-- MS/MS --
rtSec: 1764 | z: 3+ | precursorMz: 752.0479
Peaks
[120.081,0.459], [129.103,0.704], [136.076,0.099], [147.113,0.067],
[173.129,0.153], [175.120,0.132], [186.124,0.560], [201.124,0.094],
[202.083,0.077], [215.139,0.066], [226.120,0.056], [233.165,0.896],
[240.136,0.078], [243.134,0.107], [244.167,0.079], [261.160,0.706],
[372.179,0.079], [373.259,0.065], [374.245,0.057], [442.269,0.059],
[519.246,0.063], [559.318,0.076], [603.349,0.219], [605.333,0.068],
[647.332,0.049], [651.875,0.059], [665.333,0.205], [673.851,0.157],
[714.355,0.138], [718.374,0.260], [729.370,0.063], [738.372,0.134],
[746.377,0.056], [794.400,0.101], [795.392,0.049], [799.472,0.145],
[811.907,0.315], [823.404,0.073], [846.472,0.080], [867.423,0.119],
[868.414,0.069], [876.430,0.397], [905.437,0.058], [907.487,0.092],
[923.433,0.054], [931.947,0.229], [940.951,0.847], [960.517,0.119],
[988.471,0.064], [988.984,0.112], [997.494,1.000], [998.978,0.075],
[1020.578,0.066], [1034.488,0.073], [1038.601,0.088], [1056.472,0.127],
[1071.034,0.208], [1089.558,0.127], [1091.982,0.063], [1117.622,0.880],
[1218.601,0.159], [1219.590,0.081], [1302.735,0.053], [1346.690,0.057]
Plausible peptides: {"LFIEEFEKEENKDTEVVR": 0.50, "LFLEEFEKEENKDTEVVR": 0.50}
Measured neutral mass: 2253.122 Da
What each peak is for the first candidate: 175.120 -> y(1); 373.259 -> y(3); 603.349 -> y(5); 718.374 -> y(6); 846.472 -> y(7); 960.517 -> y(8); 1089.558 -> y(9); 1218.601 -> y(10); 1346.690 -> y(11); 673.851 -> y(11)^2; 738.372 -> y(12)^2; 811.907 -> y(13)^2; 876.430 -> y(14)^2; 940.951 -> y(15)^2; 997.494 -> y(16)^2; 1071.034 -> y(17)^2; 714.355 -> y(17)^3; 261.160 -> b(2); 374.245 -> b(3); 665.333 -> y(11)-17^2; 729.370 -> y(12)-18^2; 867.423 -> y(14)-18^2; 931.947 -> y(15)-18^2; 988.984 -> y(16)-17^2; 868.414 -> b(14)-17^2; 233.165 -> a(2); 746.377 -> parent-17^3; 215.139 -> int. IE-28; 243.134 -> int. IE; 372.179 -> int. IEE; 519.246 -> int. FIEE; 120.081 -> immonium F

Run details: The study covers Nitratidesulfovibrio vulgaris str. Hildenborough and Methanococcus maripaludis S2. Recorded for this sample: treatment: monoculture; material: whole cells; medium: CCMA medium, anaerobic, 37 °C; time: stationary phase. Peptides were generated by digestion with trypsin. How were the spectra acquired? On Orbitrap Exploris 480, using HCD.